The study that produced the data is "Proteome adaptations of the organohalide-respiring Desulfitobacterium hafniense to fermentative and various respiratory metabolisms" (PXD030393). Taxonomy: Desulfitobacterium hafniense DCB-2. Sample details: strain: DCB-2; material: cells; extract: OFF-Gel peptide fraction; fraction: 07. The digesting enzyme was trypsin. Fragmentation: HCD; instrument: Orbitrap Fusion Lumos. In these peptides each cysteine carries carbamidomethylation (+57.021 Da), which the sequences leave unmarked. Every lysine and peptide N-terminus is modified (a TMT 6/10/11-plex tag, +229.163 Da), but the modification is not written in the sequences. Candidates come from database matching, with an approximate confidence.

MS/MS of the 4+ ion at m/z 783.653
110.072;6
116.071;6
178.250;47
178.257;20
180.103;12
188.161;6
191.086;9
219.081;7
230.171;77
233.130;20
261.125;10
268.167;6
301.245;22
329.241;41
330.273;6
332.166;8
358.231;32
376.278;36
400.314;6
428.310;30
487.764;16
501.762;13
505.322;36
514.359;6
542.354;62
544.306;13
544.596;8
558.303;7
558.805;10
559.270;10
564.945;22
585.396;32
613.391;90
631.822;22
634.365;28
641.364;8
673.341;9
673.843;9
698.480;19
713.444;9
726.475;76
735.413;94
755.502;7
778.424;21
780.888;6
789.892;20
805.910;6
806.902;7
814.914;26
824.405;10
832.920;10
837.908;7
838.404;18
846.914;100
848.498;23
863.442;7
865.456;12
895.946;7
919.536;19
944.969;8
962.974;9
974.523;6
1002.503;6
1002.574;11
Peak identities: 376.278 is y1 +K; 505.322 is y2 +E; 634.365 is y3 +E; 735.413 is y4 +T; 848.498 is y5 +I; 919.536 is y6 +A; 358.231 is b1 +Q; 641.364 is b3 +PW; 778.424 is b4 +H; 865.456 is b5 +S; 501.762 is b6²⁺ +H; 558.303 is b7²⁺ +I; 631.822 is b8²⁺ +M(+15.99); 789.892 is b11²⁺ +TTN; 846.914 is b12²⁺ +N; 564.945 is b12³⁺; 1002.574 is y7-CH4SO; 673.341 is b9-H2O²⁺; 780.888 is b11-H2O²⁺; 837.908 is b12-H2O²⁺; 838.404 is b12-NH3²⁺; 191.086 is int M(+15.99)A-CO; 219.081 is int M(+15.99)A; 233.130 is int PY-CO; 261.125 is int PY; 332.166 is int LM(+15.99)A; 110.072 is H immonium; 230.171 is whole tag; 673.843 is b9-H2O²⁺+i
Best candidate: QPWHSHIM(+15.99)TTNNPYLM(+15.99)AITEEK
How sure: 99%
Next best: nothing close
Monoisotopic mass: 3130.5622 Da
Explained intensity: 51%
Bonds covered: 15 of 21
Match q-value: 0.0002
Source protein: Formate dehydrogenase (Dhaf_1509, B8FP36)
Residues: 612-633
Species: Desulfitobacterium hafniense
Observed mass: 3130.583 Da
Order taken from the database: P2-W3, T9-N11, P13-M16